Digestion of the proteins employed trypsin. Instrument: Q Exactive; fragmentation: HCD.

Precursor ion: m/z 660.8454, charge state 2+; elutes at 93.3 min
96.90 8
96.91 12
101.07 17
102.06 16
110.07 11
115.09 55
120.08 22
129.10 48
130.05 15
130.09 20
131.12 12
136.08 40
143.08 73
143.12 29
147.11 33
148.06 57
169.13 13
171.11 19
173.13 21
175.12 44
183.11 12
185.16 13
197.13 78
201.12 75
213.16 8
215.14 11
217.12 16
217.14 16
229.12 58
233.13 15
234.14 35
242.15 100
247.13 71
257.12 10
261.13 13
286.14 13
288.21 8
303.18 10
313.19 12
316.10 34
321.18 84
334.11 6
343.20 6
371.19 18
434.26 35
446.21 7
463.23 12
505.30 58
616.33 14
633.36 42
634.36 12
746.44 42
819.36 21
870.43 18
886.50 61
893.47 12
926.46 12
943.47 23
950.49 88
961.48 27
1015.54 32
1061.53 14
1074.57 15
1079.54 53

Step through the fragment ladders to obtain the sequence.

Given a precursor m/z of 660.8454 and a charge of 2+, the neutral mass equals 1319.676 Da.

y series, read from the C-terminus, starting from water plus a proton (19.018):
y1 147.11: +128.09 = K
y2 234.14: +87.03 = S
y3 321.18: +87.04 = S
y4 434.26: +113.08 = L/I
y5 505.30: +71.04 = A
y7 746.44: +241.14 = possibly L/I + Q
y8 893.47: +147.03 = M(+15.99)
y9 950.49: +57.02 = G
y10 1079.54: +129.05 = E
MH+ minus the last y ion: 241.14 = possibly L/I + Q

b series, reading in from the N-terminus, initial value a proton (1.007):
b2 143.08: +142.07 = possibly A + A
b3 242.15: +99.07 = V
b4 371.19: +129.04 = E

Partial sequence: [142.07]VEGM(ox)[241.14]ALSSK. L = Leu or Ile.

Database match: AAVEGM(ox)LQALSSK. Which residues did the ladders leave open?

142.07: AA, 142.074 by calculation
241.14: LQ, 241.143 by calculation
Whole peptide: calculated 1319.676 Da, measured 1319.676.

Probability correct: 0.99
Peaks accounted for:
- b(3), 242.15
- y(9), 950.49
- y(3), 321.18
- LS internal, 201.12
- b(2), 143.08
- y(9)-CH4SO, 886.50
- y(5), 505.30
- VE internal, 229.12
- a(2), 115.09
- y(10), 1079.54
- y(1)-H2O, 129.10
- y(7), 746.44
- y(2), 234.14
- y(4), 434.26
- EGM(ox)-H2O internal, 316.10
- y(1), 147.11
- y(10)-CH4SO, 1015.54
- AV-CO internal, 143.12
- LS-CO internal, 173.13
- y(1)-NH3, 130.09
- AV internal, 171.11
- b(4), 371.19
- Q immonium, 101.07
- E immonium, 102.06
- y(2)-NH3, 217.12
- M(ox)L-CO internal, 233.13
- y(10)-H2O, 1061.53
- y(6)-NH3, 616.33
- M(ox)L internal, 261.13
- VEG internal, 286.14
- y(8), 893.47
- LQA internal, 313.19
- LS-H2O internal, 183.11
- GM(ox)LQ internal, 446.21
- a(4), 343.20
- EGM(ox) internal, 334.11